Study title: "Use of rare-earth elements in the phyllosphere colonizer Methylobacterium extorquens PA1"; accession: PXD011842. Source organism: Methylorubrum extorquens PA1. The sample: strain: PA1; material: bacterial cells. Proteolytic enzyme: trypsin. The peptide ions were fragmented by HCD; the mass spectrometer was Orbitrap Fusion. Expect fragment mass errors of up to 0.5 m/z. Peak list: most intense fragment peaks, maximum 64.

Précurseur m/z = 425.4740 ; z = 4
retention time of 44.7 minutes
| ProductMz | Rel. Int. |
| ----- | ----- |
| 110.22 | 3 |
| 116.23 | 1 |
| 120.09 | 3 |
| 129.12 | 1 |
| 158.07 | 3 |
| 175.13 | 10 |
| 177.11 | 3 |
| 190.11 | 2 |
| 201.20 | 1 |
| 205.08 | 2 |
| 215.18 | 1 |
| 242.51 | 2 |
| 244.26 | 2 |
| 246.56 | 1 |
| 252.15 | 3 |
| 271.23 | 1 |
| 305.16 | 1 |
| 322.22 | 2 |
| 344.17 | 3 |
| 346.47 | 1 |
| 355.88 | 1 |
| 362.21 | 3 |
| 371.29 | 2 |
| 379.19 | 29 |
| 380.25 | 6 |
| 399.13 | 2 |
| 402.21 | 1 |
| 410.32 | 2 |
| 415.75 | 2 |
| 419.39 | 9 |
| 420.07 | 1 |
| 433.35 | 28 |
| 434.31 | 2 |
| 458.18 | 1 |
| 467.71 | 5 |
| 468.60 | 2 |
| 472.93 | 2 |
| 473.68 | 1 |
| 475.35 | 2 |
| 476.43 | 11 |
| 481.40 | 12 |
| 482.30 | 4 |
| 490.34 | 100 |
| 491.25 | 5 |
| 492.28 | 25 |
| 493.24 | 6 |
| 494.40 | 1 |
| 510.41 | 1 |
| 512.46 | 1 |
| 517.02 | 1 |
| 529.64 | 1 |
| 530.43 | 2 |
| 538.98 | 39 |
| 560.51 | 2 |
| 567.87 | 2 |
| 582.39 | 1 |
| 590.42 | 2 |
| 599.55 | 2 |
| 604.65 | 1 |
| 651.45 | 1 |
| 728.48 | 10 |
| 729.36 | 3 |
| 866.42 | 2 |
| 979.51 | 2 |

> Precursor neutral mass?
1697.867 Da, where the mass equals 4 times (m/z − 1.00728).

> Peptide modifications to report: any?
None.

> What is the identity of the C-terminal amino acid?
Arginine (R).

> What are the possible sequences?
- IRELSEHNPMLGFR (near certain, 99%)

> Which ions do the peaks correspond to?
110.22 imm H; 120.09 imm F; 158.07 y1-NH3; 175.13 y1; 190.11 y3++; 252.15 b2-H2O; 322.22 y2; 362.21 y3-NH3; 379.19 y3; 380.25 y3 isotope; 399.13 b3; 433.35 b7++; 475.35 y4-NH3; 481.40 b8-H2O++; 490.34 b8++; 492.28 y4; 493.24 y4 isotope; 538.98 b9++; 728.48 b6; 729.36 b6 isotope

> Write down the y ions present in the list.
y1, y2, y3 and y4.

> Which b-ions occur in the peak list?
b3, b6, b7, b8 and b9.